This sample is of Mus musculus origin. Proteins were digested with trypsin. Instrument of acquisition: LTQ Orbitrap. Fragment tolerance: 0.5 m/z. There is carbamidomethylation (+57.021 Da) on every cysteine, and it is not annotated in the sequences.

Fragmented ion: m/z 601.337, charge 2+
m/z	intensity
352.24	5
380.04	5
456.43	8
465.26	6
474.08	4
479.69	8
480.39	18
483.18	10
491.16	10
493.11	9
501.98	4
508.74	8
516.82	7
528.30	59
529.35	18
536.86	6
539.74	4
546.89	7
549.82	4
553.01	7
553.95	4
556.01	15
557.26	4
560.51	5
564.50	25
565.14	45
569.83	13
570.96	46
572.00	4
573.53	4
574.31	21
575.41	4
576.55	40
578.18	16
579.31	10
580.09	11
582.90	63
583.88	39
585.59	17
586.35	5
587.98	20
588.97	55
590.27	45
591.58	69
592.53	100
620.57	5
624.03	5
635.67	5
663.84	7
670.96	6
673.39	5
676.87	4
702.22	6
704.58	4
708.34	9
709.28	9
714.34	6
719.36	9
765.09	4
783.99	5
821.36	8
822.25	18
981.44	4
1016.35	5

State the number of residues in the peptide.
Number of residues: 11.

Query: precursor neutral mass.
1200.659 Da, which is the difference m/z − 1.00728 multiplied by 2.

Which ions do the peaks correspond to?
483.18 -> y4+, 709.28 -> y6+, 822.25 -> y7+, 480.39 -> y8++, 1016.35 -> y9+, 508.74 -> y9++, 380.04 -> b4+, 493.11 -> b5+, 719.36 -> b7+, 702.22 -> b7-NH3+, 578.18 -> y5-H2O+ or a6+, 592.53 -> parent-H2O++

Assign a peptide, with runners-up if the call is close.
ANGHLLLNSEK[+6.0201]
P(correct): 95%

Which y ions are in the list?
y4, y6, y7, y8 and y9.

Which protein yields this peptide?
Leucine--tRNA ligase, cytoplasmic (Lars1, Q8BMJ2), residues 708 to 718.

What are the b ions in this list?
b4, b5 and b7.